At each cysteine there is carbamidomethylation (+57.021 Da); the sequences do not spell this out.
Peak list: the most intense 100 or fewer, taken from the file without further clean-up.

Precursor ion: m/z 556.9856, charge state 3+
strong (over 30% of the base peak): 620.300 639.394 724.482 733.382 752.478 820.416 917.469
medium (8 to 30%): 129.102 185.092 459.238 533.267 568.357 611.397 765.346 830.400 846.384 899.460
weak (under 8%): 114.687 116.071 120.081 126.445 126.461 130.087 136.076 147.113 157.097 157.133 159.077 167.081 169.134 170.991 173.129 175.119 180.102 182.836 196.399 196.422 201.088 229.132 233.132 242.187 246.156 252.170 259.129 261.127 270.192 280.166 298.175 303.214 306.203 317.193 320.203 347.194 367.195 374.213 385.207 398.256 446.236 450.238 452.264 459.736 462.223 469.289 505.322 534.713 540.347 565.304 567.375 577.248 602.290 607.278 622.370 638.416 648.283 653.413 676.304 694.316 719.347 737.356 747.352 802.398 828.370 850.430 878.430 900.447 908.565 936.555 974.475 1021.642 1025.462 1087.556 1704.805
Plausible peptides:
1) LRQAVAIPSISSEAAR (almost certain, 99%)
PTMs: none
Elemental formula: C71H125N23O23
Share of listed intensity explained: 83%
Cleavages seen: 13 of 15
Assignments:
175.119: y1
246.156: y2
317.193: y3
446.236: y4
533.267: y5
620.300: y6
733.382: y7
367.195: y7(2+)
820.416: y8
917.469: y9
459.238: y9(2+)
270.192: b2
469.289: b4
568.357: b5
639.394: b6
320.203: b6(2+)
752.478: b7
936.555: b9
229.132: y2-NH3
602.290: y6-H2O
802.398: y8-H2O
899.460: y9-H2O
900.447: y9-NH3
452.264: b4-NH3
622.370: b6-NH3
611.397: a6
724.482: a7
908.565: a9
157.097: internal PS-CO
167.081: internal PS-H2O
185.092: internal PS
201.088: internal EA
280.166: internal IPS-H2O
298.175: internal IPS
385.207: internal PSIS
459.736: y9(2+) 13C
Apparently also in the isolation window: YRGTESALM[+15.9949]IIKPTADDAEK/4 at m/z 557.03, with y1 147.113, y3 347.194, y4 462.223, y5 577.248, y6 648.283, b6 694.316, y8 846.384, y9 974.475, y10 1087.556

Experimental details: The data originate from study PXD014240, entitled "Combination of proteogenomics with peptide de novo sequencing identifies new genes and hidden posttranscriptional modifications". Origin (species): Sordaria macrospora. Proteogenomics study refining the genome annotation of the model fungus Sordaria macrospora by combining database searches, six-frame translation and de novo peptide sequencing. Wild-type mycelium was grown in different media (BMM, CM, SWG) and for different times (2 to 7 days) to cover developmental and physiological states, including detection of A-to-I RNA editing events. The sample: strain: R19027 (wild type); genotype: wild type; genome: PRJNA391581; material: mycelium; time: 7 days; medium: BMM liquid medium; method: trypsin digestion, pH 8. Proteins were digested with trypsin.